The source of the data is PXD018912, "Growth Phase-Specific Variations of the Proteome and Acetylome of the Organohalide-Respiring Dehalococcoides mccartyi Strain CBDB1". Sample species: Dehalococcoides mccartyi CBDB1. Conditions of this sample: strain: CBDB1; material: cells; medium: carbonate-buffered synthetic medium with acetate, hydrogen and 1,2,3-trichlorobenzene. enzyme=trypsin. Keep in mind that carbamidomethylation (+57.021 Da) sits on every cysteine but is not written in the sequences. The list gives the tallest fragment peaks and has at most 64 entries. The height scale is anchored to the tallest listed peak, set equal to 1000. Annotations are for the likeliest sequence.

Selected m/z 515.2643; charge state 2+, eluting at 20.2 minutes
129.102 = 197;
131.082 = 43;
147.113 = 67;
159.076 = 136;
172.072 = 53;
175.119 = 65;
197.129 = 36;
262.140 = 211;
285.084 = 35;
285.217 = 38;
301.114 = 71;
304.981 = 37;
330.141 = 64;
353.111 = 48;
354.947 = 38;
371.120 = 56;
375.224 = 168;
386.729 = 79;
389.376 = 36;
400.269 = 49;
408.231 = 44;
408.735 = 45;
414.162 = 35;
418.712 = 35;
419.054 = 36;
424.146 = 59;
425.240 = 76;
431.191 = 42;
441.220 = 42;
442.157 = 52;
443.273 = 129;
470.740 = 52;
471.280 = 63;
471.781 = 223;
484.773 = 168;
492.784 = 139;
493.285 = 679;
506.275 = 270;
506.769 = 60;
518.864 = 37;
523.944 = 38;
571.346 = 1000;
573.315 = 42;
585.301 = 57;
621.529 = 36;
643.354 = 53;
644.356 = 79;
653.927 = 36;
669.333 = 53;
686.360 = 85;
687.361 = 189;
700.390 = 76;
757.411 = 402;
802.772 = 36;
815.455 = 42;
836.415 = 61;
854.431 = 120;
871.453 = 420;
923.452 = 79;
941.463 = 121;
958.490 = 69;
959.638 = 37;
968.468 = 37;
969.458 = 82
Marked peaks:
147.113,y1 +K
262.140,y2 +D
375.224,y3 +I
571.346,y5 +PV
700.390,y6 +E
757.411,y7 +G
871.453,y8 +N
958.490,y9 +S
159.076,b2 +AS
330.141,b4 +NG
129.102,y1-H2O
854.431,y8-NH3
941.463,y9-NH3
470.740,y9-H2O++
442.157,b5-NH3
131.082,a2
172.072,internal-NG
197.129,internal-PV
301.114,internal-NGE
425.240,internal-PVID
Hits:
#1 ASNGEPVIDK: 0.99
Precursor mass error: +0.2 ppm
Share of listed intensity explained: 49%
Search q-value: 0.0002
From protein: Formate dehydrogenase, major subunit (fdnG, A0A916KLL6)
Protein positions: 347-356